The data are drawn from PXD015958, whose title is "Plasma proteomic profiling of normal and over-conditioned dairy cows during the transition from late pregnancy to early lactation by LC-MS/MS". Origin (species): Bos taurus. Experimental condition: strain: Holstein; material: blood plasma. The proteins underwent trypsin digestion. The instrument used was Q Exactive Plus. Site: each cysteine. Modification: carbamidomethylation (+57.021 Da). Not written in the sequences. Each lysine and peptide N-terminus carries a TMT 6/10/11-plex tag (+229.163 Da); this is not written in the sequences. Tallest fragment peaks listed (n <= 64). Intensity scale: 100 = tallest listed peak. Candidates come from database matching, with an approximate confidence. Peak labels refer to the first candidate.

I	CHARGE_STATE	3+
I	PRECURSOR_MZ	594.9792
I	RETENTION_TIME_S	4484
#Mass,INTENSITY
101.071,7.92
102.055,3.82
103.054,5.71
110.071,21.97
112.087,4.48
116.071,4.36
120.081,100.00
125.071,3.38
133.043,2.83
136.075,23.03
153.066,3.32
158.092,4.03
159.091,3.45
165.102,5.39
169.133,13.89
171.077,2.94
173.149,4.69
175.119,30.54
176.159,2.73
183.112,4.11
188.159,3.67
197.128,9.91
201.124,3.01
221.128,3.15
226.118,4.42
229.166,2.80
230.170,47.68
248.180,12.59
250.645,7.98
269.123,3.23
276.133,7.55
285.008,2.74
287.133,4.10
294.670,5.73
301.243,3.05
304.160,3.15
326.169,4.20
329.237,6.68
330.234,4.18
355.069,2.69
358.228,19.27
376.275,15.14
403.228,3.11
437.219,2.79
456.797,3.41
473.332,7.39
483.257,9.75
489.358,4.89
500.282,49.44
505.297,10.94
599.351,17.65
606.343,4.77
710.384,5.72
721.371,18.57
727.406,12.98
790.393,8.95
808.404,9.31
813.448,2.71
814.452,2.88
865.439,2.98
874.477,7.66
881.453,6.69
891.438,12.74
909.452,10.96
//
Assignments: 101.07 imm. Q, 112.09 imm. R-NH3, 120.08 imm. F, 158.09 y1-NH3, 169.13 internal VP-CO, 175.12 y1, 197.13 internal VP, 230.17 cleaved tag, 250.65 y4 2+, 276.13 internal FQ, 287.13 y2-NH3, 304.16 y2, 326.17 internal PVQ[Deamidated], 330.23 a1, 358.23 b1, 403.23 y3, 483.26 y4-NH3, 500.28 y4, 505.30 b2, 599.35 y5, 606.34 b3, 710.38 y6-NH3, 721.37 b4, 727.41 y6, 790.39 b5-H2O, 808.40 b5, 874.48 y7, 881.45 a6, 891.44 b6-H2O, 909.45 b6
ID: QFTDSTFQVPVQ[Deamidated]R
Probability correct: 99%
Mods: deamidation on Q12; Monoisotopic mass: 1781.9151 Da; Mass error: +0.4 ppm; Matched intensity: 71%; Protein match: ferroxidase (CP, A0AAA9T0U0); Order not shown by the fragments: none